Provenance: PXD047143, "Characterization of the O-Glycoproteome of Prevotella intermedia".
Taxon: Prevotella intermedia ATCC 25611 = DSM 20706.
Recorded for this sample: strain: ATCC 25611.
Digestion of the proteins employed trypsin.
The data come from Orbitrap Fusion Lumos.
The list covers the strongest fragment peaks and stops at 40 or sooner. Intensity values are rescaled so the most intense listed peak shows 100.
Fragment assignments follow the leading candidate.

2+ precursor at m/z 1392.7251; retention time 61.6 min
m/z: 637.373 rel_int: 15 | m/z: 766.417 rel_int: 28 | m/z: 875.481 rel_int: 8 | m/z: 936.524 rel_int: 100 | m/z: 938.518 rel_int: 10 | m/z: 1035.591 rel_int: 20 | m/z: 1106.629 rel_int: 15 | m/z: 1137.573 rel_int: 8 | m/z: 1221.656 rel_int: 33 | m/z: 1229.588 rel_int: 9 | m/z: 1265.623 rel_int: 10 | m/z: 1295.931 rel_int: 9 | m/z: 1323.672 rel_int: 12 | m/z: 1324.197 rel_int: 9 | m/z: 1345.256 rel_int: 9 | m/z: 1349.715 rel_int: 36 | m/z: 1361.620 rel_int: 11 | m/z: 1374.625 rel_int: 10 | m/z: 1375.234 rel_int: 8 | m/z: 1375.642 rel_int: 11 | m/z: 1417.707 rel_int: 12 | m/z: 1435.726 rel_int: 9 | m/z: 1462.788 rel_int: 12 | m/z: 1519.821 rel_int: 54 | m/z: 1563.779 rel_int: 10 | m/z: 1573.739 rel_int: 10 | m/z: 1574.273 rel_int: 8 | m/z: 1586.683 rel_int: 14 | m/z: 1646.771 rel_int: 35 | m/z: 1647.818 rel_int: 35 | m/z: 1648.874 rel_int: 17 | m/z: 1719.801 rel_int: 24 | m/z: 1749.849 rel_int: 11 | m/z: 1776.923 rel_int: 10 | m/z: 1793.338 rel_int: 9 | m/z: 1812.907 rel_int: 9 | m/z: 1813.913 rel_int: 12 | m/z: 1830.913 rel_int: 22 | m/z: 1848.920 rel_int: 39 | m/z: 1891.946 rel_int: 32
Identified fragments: 637.37 y5, 766.42 y6 +E, 936.52 y8 +GL, 1035.59 y9 +V, 1106.63 y10 +A, 1221.66 y11 +D, 1349.72 y12 +Q, 1462.79 y13 +L, 1519.82 y14 +G, 1776.92 y16 +EQ, 1891.95 y17 +D, 1137.57 b10, 1265.62 b11 +Q, 1435.73 b13 +GL, 1563.78 b14 +Q, 1749.85 b16 +DA, 1848.92 b17 +V, 875.48 b8-18, 1417.71 b13-18, 1830.91 b17-18
Rank 1: VTTLTYTIDEQGLQDAVGLEFVMLK, 99%
Mods: none; Molecular formula: C125H202N28O41S; Calculated monoisotopic mass: 2783.4303 Da; Error: +1.9 ppm; Cleavages seen: 12 of 24; Precursor neutral mass: 2783.436 Da